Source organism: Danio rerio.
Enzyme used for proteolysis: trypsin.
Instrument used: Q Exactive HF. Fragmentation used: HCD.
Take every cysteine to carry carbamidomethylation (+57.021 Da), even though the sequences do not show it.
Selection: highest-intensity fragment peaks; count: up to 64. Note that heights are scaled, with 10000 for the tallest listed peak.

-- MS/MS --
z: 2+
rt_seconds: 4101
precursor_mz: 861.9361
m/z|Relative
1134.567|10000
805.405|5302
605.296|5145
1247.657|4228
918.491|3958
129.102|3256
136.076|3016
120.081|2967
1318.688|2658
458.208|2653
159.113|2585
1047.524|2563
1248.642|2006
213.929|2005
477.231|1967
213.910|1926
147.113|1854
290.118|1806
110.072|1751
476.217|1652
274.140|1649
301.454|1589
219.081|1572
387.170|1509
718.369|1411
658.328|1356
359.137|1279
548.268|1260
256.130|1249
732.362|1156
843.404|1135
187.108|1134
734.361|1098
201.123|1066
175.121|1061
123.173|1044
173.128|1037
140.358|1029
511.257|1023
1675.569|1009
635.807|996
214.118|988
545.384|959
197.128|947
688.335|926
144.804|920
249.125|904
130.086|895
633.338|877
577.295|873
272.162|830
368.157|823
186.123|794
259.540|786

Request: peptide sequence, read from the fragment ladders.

For the precursor at m/z 861.9361 in charge state 2+, the neutral mass is 1721.858 Da.

Take water plus a proton (19.018) as the start and read the y series from the C-terminus:
y1 147.113: +128.095 = K
y(n) 477.231: +330.118 = a stretch of undetermined residues
y(n) 548.268: +71.037 = A
y(n) 605.296: +57.028 = G
y(n) 718.369: +113.073 = L/I
y(n) 805.405: +87.036 = S
y(n) 918.491: +113.086 = L/I
y(n) 1047.524: +129.033 = E
y(n) 1134.567: +87.043 = S
y(n) 1247.657: +113.090 = L/I
y(n) 1318.688: +71.031 = A
Step from the final y ion to the whole peptide (MH+): 404.18 = a stretch of undetermined residues

b ladder, starting at 1.007 for a proton, read from the N-terminus:
b2 187.108: +186.101 = a gap that fits S + V (order open)
b3 274.140: +87.032 = S
b5 476.217: +202.077 = a gap that fits A + M, or D + S, or T + T (order open)

From b 274.140, y 1318.688 and the neutral mass: 131.04 = M

Together the steps give [gap 186.101]SMALSELSLGA[gap 330.118]K, with each open stretch written as its mass. Read L as L or I.

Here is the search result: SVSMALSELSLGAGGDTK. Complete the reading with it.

The gap of 186.101 is SV, calculated 186.100.
The gap of 330.118 is GGDT, calculated 330.118.
The whole peptide comes to 1721.851 Da, against 1721.858 measured.

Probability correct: 0.99
Ions assigned: 129.102 = y1-H2O | 130.086 = y1-NH3 | 147.113 = y1 | 159.113 = a2 | 173.128 = int(LS-CO) | 187.108 = b2 | 201.123 = int(LS) | 219.081 = int(SM) | 256.130 = b3-H2O | 272.162 = int(ALS) | 274.140 = b3 | 290.118 = int(SMA) | 387.170 = b4-H2O | 458.208 = b5-H2O | 476.217 = b5 | 477.231 = y5 | 548.268 = y6 | 605.296 = y7 | 658.328 = b7-H2O | 718.369 = y8 | 805.405 = y9 | 918.491 = y10 | 1047.524 = y11 | 1134.567 = y12 | 1247.657 = y13 | 1318.688 = y14